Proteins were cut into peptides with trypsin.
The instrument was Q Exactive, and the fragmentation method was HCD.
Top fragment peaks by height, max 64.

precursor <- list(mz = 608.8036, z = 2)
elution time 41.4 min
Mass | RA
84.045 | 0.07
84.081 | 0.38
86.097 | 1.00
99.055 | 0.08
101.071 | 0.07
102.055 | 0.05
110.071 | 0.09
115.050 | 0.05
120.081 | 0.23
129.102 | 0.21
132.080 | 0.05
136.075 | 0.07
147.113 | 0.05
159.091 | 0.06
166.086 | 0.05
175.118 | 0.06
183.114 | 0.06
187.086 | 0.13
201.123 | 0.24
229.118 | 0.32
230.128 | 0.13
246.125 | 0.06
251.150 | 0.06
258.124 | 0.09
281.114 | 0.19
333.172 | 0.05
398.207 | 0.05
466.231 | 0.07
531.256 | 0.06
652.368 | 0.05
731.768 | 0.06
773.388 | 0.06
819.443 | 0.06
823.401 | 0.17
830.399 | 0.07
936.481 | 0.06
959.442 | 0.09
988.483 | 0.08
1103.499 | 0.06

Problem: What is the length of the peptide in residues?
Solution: 9 residues long.

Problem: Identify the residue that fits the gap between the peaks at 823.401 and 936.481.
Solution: A difference of 113.080 is observed; it matches leucine or isoleucine (L/I), residue mass 113.084.

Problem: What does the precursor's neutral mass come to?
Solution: Multiplying (m/z − 1.00728) by 2 gives a neutral mass of 1215.593 Da.

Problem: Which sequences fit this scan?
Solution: LDSQK(gg)HIDF (prob. 0.99)

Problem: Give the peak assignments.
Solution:
166.086  y1
281.114  y2
531.256  y4
773.388  y5
988.483  y7
1103.499  y8
229.118  b2
823.401  b6
936.481  b7
201.123  a2
251.150  int. HI
84.045  Imm-Q-17
86.097  Imm-L/I
101.071  Imm-Q
110.071  Imm-H
120.081  Imm-F

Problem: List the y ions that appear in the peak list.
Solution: y1, y2, y4, y5, y7 and y8.